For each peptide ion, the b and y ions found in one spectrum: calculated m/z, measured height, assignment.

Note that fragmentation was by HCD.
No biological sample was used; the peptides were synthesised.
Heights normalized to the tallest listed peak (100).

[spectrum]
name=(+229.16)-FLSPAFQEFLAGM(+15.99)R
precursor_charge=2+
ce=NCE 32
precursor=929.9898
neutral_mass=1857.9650
175.119=20.00 [y(1)]
377.239=81.98 [b(1)]
379.176=3.00 [y(3)]
450.213=4.00 [y(4)]
490.323=79.00 [b(2)]
563.297=1.00 [y(5)]
577.355=100.00 [b(3)]
641.816=2.00 [y(11)²⁺]
674.407=1.00 [b(4)]
710.365=6.00 [y(6)]
745.445=18.99 [b(5)]
839.408=3.00 [y(7)]
892.513=15.00 [b(6)]
967.467=3.00 [y(8)]
1020.572=11.00 [b(7)]
1114.535=3.00 [y(9)]
1149.614=18.99 [b(8)]
1185.572=1.00 [y(10)]
1282.625=18.99 [y(11)]
1296.683=12.00 [b(9)]
1369.657=12.00 [y(12)]
1409.767=10.00 [b(10)]
1480.804=7.00 [b(11)]
1482.741=8.00 [y(13)]
1537.825=4.00 [b(12)]
1684.861=2.00 [b(13)]

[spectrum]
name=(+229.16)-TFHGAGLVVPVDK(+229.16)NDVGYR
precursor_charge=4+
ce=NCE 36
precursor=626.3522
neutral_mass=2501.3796
175.119=12.00 [y(1)]
308.176=25.00 [b(3)²⁺]
331.218=5.00 [b(1)]
336.687=36.01 [b(4)²⁺]
372.206=22.00 [b(5)²⁺]
395.204=3.00 [y(3)]
400.716=100.00 [b(6)²⁺]
457.258=29.00 [b(7)²⁺]
464.588=4.00 [y(10)³⁺]
478.286=23.00 [b(2)]
494.272=25.00 [y(4)]
506.793=8.00 [b(8)²⁺]
540.804=21.00 [y(7)²⁺]
587.335=6.00 [y(14)³⁺]
598.317=8.00 [y(8)²⁺]
615.345=8.00 [b(3)]
647.851=6.00 [y(9)²⁺]
672.367=3.00 [b(4)]
696.378=81.98 [y(10)²⁺]
743.404=4.00 [b(5)]
745.912=22.00 [y(11)²⁺]
795.446=10.00 [y(12)²⁺]
800.425=9.00 [b(6)]
851.988=3.00 [y(13)²⁺]
880.499=6.00 [y(14)²⁺]
913.509=6.00 [b(7)]
916.017=2.00 [y(15)²⁺]
944.528=2.00 [y(16)²⁺]
1012.578=3.00 [b(8)]
1080.600=2.00 [y(7)]
1111.646=1.00 [b(9)]
1195.627=1.00 [y(8)]
1391.748=7.00 [y(10)]

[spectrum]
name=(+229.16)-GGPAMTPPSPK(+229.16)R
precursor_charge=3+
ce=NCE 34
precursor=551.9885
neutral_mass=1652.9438
175.119=20.00 [y(1)]
287.192=8.00 [b(1)]
315.218=6.00 [y(3)²⁺]
344.213=16.00 [b(2)]
407.261=4.00 [y(5)²⁺]
455.787=100.00 [y(6)²⁺]
506.311=14.00 [y(7)²⁺]
512.303=54.00 [b(4)]
571.831=4.00 [y(8)²⁺]
607.350=6.00 [y(9)²⁺]
629.430=4.00 [y(3)]
643.344=70.02 [b(5)]
655.876=14.00 [y(10)²⁺]
684.387=16.00 [y(11)²⁺]
740.423=26.00 [b(11)²⁺]
744.391=66.02 [b(6)]
813.514=22.00 [y(5)]
910.567=37.99 [y(6)]
1011.615=4.00 [y(7)]